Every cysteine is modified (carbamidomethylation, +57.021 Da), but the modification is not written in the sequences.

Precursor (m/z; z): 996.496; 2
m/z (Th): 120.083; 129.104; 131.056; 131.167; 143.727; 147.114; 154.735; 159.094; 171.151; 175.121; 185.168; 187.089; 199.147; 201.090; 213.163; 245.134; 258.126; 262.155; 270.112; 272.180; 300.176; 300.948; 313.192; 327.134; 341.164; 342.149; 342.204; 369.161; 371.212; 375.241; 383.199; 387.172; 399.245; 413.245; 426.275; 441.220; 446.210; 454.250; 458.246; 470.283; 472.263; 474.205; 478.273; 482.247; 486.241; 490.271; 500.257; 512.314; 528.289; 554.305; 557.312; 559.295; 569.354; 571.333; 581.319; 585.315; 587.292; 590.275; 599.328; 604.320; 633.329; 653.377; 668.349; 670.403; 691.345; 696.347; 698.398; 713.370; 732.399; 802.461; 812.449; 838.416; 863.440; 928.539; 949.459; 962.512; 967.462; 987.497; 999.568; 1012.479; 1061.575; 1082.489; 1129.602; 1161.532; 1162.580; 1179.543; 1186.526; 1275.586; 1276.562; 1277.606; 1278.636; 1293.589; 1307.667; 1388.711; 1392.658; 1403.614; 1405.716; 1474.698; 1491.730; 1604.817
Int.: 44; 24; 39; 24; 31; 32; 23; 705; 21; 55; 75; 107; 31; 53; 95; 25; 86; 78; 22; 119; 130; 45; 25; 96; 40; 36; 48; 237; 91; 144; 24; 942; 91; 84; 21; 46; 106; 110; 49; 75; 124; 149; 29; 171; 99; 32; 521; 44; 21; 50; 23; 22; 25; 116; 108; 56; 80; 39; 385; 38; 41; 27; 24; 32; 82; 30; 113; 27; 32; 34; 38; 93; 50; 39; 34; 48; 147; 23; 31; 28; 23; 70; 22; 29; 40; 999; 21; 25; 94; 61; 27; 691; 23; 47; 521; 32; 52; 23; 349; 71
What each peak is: y1 +R = 175.12 | y2 +S = 262.16 | y3 +I = 375.24 | y4 +D = 490.27 | y5 +N = 604.32 | y6 +S = 691.35 | y7 +F = 838.42 | y8 +E = 967.46 | y9 +D = 1082.49 | y10 +P = 1179.54 | y10(2+) = 590.28 | y11 +N = 1293.59 | y12 +V = 1392.66 | y13 +V = 1491.73 | y14 +I = 1604.82 | b2 +EA = 201.09 | b3 +W = 387.17 | b4 +I = 500.26 | b5 +V = 599.33 | b6 +V = 698.40 | b7 +N = 812.45 | y4-H2O = 472.26 | y5-NH3 = 587.29 | y8-H2O = 949.46 | y10-H2O = 1161.53 | y11-H2O = 1275.59 | y11-NH3 = 1276.56 | y13-NH3 = 1474.70 | b3-H2O = 369.16 | b4-H2O = 482.25 | b5-H2O = 581.32 | a5 = 571.33 | a6 = 670.40 | internal VV-CO = 171.15 | internal IV-CO = 185.17 | internal VV = 199.15 | internal IV = 213.16 | internal AW = 258.13 | internal WI-CO = 272.18 | internal WI = 300.18 | internal VVN = 313.19 | internal NPD = 327.13 | internal AWI = 371.21 | internal WIV = 399.25 | internal IVVN = 426.28 | internal AWIV = 470.28 | imm(F) = 120.08 | imm(W) = 159.09
Interpretation: EAWIVVNPDEFSNDISR as its M+1 isotope
Chance of being right: 0.90
Runners-up: nothing close
Molecular formula: C88H131N23O30
Calculated mass: 1989.9432 Da
Order not shown by the fragments: E1-A2

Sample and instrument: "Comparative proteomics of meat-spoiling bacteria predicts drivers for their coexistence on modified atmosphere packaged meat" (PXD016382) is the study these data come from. Experimental condition: material: bacterial cells; medium: meat simulation medium; time: exponential growth phase. Protein cleavage by trypsin. Mass spectrometer: Q Exactive HF-X. Fragmentation method: HCD.